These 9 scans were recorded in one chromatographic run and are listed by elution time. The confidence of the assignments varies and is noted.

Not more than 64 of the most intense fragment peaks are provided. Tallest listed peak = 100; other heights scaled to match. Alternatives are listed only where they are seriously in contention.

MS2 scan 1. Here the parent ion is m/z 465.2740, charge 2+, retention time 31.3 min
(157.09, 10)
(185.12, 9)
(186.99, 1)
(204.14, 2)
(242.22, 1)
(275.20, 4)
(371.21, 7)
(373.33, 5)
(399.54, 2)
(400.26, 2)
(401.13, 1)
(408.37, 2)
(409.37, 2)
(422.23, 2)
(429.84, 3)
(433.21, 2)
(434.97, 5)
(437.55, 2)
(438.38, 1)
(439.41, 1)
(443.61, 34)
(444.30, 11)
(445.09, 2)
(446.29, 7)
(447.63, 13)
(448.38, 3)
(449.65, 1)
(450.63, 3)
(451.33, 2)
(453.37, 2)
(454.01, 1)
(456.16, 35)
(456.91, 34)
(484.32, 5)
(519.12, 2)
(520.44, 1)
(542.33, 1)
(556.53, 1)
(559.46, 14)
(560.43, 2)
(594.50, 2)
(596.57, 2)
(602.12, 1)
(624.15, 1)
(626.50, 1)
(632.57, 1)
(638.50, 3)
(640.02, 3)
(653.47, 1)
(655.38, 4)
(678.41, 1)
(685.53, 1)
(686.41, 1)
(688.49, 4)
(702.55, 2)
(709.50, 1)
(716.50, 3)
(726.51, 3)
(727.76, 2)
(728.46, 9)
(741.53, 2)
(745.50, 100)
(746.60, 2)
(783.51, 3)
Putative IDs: {"AIGEIK(carb)AGK": "good, 90%"}
Molecular formula: C40H72N12O13
Mass error: -0.8 ppm
Intensity explained: 58%
Peaks accounted for: y2 (204.14) | y3 (275.20) | y4 (446.29) | y5 (559.46) | y6 (688.49) | y7 (745.50) | y7++ (373.33) | y8++ (429.84) | b2 (185.12) | b4 (371.21) | b5 (484.32) | b6 (655.38) | b7 (726.51) | b8 (783.51) | y7-NH3 (728.46) | a2 (157.09) | prec-H2O++ (456.16) | y5 13C (560.43) | y7 13C (746.60)

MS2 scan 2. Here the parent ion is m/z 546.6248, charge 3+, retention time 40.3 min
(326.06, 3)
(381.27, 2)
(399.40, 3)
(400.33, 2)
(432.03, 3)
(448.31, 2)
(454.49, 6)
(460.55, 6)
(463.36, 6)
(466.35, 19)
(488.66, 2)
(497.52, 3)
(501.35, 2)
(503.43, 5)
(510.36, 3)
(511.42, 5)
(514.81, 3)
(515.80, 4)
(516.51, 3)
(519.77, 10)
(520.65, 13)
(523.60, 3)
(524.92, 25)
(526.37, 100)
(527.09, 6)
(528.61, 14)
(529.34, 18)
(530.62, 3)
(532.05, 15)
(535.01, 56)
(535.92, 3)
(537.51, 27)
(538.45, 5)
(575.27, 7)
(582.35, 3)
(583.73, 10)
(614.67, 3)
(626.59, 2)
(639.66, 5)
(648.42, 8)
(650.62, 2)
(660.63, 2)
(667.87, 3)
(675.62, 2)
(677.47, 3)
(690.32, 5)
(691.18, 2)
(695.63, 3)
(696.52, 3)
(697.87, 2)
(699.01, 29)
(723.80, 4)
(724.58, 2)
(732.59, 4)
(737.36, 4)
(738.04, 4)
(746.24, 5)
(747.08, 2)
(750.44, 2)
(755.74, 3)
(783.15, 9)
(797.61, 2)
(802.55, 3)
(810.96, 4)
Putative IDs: {"QITEQLQK(carb)DHNIK": "good, 85%"}
Molecular formula: C69H116N22O24
Mass error: -0.4 ppm
Intensity explained: 13%
Peaks accounted for: y8++ (519.77) | y9++ (583.73) | y11++ (699.01) | y11+++ (466.35)

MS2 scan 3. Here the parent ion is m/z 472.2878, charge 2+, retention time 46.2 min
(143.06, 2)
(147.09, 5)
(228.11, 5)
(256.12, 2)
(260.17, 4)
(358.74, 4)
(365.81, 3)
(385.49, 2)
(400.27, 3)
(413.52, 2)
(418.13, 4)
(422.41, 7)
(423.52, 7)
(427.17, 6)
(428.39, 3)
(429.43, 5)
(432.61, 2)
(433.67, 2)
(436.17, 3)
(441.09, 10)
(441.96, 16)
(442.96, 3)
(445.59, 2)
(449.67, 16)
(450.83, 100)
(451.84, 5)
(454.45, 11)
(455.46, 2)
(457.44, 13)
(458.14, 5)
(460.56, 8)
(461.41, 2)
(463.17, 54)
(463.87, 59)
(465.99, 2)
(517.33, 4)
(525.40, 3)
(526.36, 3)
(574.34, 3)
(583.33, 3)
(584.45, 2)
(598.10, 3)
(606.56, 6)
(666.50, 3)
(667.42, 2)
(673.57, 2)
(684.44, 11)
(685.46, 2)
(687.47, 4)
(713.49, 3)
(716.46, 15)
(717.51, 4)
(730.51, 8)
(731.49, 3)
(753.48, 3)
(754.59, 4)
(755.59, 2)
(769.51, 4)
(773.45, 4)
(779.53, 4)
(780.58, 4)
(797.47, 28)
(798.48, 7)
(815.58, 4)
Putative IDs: {"(carb)-GLGRVGTLK": "good, 85%"}
Molecular formula: C40H74N14O12
Mass error: -0.0 ppm
Intensity explained: 28%
Peaks accounted for: y1 (147.09) | y2 (260.17) | y5 (517.33) | y7 (730.51) | b4 (427.17) | b5 (526.36) | b6 (583.33) | b7 (684.44) | b8 (797.47) | y4-H2O (400.27) | b8-H2O (779.53) | a8 (769.51) | prec-H2O++ (463.17) | b7 13C (685.46) | y7 13C (731.49) | b8 13C (798.48)

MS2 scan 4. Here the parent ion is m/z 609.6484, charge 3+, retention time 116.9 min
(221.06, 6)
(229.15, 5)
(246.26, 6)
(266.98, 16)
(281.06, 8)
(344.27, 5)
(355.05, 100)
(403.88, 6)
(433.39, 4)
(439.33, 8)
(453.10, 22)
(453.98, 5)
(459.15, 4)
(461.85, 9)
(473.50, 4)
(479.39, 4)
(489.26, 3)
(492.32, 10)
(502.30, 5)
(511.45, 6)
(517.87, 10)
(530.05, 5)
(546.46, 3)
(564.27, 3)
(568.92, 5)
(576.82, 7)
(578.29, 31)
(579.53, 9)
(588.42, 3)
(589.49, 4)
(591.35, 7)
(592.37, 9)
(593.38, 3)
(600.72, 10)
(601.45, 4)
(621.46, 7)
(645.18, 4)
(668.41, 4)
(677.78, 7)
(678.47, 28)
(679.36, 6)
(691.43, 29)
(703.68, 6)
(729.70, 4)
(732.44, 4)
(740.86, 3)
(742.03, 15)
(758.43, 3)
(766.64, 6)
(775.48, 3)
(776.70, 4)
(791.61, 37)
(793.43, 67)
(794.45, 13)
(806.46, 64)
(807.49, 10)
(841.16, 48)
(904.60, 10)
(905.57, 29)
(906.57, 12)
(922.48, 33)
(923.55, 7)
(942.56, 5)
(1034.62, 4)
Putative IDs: {"(carb)-GQHIVLDVEDGEFVVK": "fair, 75%"}
Peaks accounted for: y2 (246.26) | y4 (492.32) | y5 (621.46) | y6 (678.47) | y7 (793.43) | y8 (922.48) | y8++ (461.85) | y9++ (511.45) | y10++ (568.92) | b4 (479.39) | b5 (578.29) | b6 (691.43) | b7 (806.46) | b8 (905.57) | b9 (1034.62) | b9++ (517.87) | b12++ (668.41) | b13++ (742.03) | b14++ (791.61) | b15++ (841.16) | y7-H2O (775.48) | y6 13C (679.36) | y7 13C (794.45) | b7 13C (807.49) | b8 13C (906.57) | y8 13C (923.55)

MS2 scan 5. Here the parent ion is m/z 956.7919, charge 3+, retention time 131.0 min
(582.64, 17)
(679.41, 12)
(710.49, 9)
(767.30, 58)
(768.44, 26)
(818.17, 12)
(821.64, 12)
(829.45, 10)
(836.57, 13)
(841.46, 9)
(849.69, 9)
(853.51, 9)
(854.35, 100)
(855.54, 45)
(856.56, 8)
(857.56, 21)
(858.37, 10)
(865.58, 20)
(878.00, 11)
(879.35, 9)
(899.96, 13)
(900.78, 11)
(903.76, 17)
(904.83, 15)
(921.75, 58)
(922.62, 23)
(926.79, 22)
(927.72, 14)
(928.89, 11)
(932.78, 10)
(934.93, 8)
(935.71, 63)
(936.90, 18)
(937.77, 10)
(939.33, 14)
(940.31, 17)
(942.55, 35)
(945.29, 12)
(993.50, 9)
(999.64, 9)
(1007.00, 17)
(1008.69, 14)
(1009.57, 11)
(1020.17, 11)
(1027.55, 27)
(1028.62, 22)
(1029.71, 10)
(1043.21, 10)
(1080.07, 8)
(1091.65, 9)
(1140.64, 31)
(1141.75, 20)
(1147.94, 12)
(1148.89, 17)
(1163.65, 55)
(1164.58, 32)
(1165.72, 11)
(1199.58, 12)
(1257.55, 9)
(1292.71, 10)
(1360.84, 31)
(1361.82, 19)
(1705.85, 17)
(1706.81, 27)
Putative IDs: {"EAAEGDLK(carb)GILGYSEEPLVSGDYNGNK": "fair, 80%", "(carb)-EAAEGDLKGILGYSEEPLVSGDYNGNK": "speculative, 10%"}
Too few site-determining ions to place the modification firmly.
Peaks accounted for, taking the likeliest candidate: y6 (710.49) | y7 (767.30) | y8 (854.35) | y11 (1163.65) | y12 (1292.71) | y15++ (836.57) | y17++ (921.75) | y21++ (1148.89) | b8 (857.56) | b10 (1027.55) | b11 (1140.64) | b13 (1360.84) | b16 (1705.85) | b16++ (853.51) | b21++ (1080.07) | a8 (829.45) | y7 13C (768.44) | y8 13C (855.54) | b8 13C (858.37) | b10 13C (1028.62) | b11 13C (1141.75) | y11 13C (1164.58)

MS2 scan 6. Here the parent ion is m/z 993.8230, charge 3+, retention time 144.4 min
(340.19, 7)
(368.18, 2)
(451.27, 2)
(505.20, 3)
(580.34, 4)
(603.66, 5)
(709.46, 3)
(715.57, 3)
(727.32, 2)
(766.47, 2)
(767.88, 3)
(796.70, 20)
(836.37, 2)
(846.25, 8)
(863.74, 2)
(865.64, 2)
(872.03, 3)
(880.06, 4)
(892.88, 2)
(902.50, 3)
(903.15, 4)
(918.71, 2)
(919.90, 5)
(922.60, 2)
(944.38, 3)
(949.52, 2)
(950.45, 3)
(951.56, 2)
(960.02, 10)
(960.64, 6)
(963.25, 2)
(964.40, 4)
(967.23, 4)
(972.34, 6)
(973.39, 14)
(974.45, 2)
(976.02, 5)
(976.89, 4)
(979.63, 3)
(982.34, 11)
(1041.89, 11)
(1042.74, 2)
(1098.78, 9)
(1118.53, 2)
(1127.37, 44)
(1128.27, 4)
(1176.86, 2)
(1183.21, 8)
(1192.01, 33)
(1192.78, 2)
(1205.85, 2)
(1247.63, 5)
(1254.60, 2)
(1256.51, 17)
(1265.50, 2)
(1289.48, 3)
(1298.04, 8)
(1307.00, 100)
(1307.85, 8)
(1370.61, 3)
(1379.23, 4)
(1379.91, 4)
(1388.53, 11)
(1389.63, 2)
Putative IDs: {"(cam)-FYTEEGNYDIVGNNTPVFFIRDAIK": "fair, 70%"}
Peaks accounted for: y6 (715.57) | y10 (1205.85) | y13++ (767.88) | y14++ (796.70) | y15++ (846.25) | y16++ (902.50) | y17++ (960.02) | y18++ (1041.89) | y19++ (1098.78) | y20++ (1127.37) | y21++ (1192.01) | y22++ (1256.51) | b2 (368.18) | b5 (727.32) | b10 (1289.48) | b3-H2O (451.27) | b11-H2O (1370.61) | a2 (340.19) | y23-H2O++ or y23-NH3++ (1298.04) | y23++ or y11 (1307.00) | b11 or y24++ (1388.53)

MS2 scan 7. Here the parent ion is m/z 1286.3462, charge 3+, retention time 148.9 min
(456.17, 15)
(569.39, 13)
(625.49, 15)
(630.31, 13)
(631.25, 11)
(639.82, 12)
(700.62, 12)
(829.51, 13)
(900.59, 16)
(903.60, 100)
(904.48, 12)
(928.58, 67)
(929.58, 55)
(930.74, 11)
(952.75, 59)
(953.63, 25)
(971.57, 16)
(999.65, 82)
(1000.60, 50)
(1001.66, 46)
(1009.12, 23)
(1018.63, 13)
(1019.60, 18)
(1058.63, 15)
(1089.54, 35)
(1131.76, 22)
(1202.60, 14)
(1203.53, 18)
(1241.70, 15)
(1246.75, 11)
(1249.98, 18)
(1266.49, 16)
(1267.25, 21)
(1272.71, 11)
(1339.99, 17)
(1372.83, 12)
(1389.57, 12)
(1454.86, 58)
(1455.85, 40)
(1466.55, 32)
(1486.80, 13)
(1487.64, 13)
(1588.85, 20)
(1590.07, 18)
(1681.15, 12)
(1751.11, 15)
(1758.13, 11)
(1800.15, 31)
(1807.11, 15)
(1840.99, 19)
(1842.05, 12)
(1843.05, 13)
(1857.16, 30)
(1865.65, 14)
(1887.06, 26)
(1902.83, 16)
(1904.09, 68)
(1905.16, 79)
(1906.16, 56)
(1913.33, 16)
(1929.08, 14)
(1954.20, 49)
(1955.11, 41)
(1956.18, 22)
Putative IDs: {"(carb)-AVAIARGFVAPSGVDLIC(cam)IPAFTDIQIDGEERTAIK": "speculative, 25%"}
Peaks accounted for: y8 (903.60) | y9 (1018.63) | y10 (1131.76) | y12 (1372.83) | y14 (1588.85) | y16 (1807.11) | y17 (1904.09) | y17++ (952.75) | y18++ (1009.12) | y19++ (1089.54) | y21++ (1202.60) | b6 (625.49) | b8 (829.51) | b9 (928.58) | b10 (999.65) | b15 (1454.86) | b17 (1681.15) | b18 (1840.99) | b19 (1954.20) | y11-H2O (1241.70) | y17-NH3 (1887.06) | a9 (900.59) | y8 13C (904.48) | b10 13C (1000.60) | b15 13C (1455.85) | b18 13C (1842.05) | y17 13C (1905.16) | b19 13C (1955.11)

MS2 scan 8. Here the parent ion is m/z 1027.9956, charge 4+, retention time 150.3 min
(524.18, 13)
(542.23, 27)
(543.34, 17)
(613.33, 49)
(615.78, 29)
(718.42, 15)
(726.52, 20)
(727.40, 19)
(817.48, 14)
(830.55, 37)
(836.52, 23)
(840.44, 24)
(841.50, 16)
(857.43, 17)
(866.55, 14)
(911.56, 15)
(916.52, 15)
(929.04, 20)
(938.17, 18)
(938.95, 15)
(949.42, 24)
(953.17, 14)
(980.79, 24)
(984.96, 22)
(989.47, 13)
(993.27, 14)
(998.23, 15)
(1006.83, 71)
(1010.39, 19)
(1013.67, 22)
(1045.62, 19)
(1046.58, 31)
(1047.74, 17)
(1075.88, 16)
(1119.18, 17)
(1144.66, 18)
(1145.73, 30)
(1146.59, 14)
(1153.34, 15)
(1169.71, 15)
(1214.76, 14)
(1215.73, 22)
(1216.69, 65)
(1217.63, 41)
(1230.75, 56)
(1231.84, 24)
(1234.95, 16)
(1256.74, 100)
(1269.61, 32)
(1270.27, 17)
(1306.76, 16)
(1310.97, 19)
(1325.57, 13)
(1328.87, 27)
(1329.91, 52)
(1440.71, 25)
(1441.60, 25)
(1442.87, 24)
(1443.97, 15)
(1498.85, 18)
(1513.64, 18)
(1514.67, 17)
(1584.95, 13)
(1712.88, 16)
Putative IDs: not identified

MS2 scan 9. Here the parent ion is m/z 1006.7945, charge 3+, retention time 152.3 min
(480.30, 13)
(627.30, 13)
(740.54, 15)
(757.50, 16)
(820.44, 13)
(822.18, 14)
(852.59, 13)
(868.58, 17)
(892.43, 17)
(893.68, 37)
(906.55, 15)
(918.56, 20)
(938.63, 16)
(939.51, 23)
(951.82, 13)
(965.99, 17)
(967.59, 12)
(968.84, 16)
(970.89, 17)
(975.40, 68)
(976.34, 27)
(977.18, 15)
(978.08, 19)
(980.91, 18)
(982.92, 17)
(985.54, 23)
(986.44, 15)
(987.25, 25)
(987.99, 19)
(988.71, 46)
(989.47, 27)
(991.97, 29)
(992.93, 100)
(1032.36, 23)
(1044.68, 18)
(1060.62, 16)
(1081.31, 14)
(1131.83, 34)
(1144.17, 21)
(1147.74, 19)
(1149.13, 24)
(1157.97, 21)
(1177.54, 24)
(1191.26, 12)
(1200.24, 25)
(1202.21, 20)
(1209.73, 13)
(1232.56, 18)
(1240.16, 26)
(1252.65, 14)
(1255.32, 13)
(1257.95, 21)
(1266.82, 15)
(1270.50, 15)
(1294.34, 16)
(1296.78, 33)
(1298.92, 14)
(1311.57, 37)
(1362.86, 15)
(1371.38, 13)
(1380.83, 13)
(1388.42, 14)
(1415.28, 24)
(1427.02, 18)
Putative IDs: {"(carb)-SYDAFESINYPYIAFINEDGIEYNK": "tentative, 40%"}
Peaks accounted for: y8 (967.59) | y9 (1081.31) | y15++ (893.68) | y16++ (975.40) | y17++ (1032.36) | y19++ (1131.83) | y21++ (1270.50) | b4 (480.30) | b5 (627.30) | y7-H2O (820.44) | y22-H2O++ (1296.78)

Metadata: Sample organism: Bacillus subtilis subsp. subtilis str. 168. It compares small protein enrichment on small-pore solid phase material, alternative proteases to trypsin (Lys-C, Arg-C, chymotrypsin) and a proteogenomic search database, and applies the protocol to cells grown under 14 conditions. Experimental condition: strain: 168 trp+; material: cells; extract: Lys-C digest; method: LTQ Orbitrap Elite, CID. Enzyme used for proteolysis: trypsin. The technique used to fragment the peptides was CID. Fragment masses are of low resolution, good to about 0.5 m/z.